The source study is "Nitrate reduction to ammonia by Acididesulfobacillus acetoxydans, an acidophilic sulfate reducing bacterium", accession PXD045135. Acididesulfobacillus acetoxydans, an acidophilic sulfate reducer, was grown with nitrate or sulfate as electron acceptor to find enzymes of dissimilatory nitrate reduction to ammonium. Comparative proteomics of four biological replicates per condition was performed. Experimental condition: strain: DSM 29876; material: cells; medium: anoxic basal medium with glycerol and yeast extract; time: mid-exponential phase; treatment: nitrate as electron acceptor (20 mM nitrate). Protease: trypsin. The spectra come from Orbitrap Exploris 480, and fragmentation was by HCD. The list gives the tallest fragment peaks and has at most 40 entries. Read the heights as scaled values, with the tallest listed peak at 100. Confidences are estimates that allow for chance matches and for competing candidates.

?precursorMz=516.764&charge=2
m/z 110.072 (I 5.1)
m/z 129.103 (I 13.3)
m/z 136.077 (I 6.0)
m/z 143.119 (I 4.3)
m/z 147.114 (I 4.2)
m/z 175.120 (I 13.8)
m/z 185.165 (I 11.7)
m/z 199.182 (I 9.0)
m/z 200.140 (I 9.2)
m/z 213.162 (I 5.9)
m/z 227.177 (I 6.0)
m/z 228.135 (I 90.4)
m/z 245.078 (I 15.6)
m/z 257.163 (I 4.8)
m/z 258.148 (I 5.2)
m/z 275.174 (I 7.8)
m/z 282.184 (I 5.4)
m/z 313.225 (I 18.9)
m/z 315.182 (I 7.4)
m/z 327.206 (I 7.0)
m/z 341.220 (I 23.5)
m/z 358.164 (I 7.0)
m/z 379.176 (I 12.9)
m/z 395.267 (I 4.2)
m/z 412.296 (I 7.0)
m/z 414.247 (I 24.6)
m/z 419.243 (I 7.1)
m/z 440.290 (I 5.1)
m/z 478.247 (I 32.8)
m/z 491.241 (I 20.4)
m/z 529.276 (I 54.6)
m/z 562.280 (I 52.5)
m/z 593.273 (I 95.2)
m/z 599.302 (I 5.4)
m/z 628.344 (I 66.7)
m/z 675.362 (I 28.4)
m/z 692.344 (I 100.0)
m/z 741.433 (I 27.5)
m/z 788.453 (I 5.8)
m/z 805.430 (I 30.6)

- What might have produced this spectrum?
  * EDIIAAMNR (99%)

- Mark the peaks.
  562.280 y5 | 675.362 y6 | 491.241 y4 | 245.078 b2 | 175.120 y1 | 358.164 b3 | 788.453 y7
Likely interfering peptide: GGLLVDVGM(ox)R, charge 2, m/z 516.78; its peaks: 228.135 b3 | 341.220 b4 | 379.176 y3 | 440.290 b5 | 478.247 y4 | 593.273 y5 | 692.344 y6 | 805.430 y7